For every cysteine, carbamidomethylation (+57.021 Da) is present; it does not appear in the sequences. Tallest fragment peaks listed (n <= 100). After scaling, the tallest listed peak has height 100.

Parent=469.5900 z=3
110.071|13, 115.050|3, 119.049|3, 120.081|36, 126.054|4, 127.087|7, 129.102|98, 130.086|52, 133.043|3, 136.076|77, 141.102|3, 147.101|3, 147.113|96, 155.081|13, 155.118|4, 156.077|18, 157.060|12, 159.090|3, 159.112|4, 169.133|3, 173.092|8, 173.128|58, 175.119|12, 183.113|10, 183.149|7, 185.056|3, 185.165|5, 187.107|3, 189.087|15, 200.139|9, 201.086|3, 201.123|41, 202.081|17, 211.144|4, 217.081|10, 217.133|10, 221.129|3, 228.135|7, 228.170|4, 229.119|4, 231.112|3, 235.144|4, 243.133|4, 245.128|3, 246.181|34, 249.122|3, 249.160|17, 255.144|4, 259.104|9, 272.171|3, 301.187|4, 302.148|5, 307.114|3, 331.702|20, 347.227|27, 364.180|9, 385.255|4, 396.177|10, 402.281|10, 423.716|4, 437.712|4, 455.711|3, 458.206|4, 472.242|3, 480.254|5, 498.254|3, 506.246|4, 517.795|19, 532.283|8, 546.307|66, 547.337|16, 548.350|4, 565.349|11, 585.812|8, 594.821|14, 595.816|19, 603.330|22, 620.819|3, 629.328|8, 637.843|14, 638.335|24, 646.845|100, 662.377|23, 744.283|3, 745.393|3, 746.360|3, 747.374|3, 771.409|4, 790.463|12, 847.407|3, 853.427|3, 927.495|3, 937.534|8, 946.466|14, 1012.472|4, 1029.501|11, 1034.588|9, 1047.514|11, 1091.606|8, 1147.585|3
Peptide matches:
  ISNGPFKDTVTVK isolated at M+1 (50%)
  ISN[Deamidated]GPFKDTVTVK (40%)
Deamidation and a 13C precursor both add about 1 Da.
From protein: Cadherin-11 (CDH11, P55287) | Position in protein: 359-371 | Organism: Homo sapiens
Assignments for the first candidate: 120.081: imm. F; 127.087: internal GP-CO; 129.102: y1-H2O; 130.086: y1-NH3; 147.113: y1; 155.081: internal GP; 173.128: a2; 183.113: b2-H2O; 189.087: internal DT-CO; 201.123: b2; 202.081: internal SN; 217.081: internal DT; 217.133: internal PF-CO; 228.170: y2-H2O; 245.128: internal PF; 246.181: y2; 259.104: internal SNG; 302.148: internal GPF; 347.227: y3; 517.795: y9++; 546.307: y10++; 594.821: y11-NH3++; 603.330: y11++; 637.843: y12-H2O++; 638.335: y12-NH3++; 646.845: y12++; 662.377: y6; 790.463: y7; 937.534: y8; 1034.588: y9; 1091.606: y10

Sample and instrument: Species: Homo sapiens. Sample conditions: material: urine; clinical group: healthy; extract: protein fraction (ultrafiltration retentate, digested); fraction: fraction 6; method: LC-MS/MS, Q Exactive. The technique used to fragment the peptides was HCD.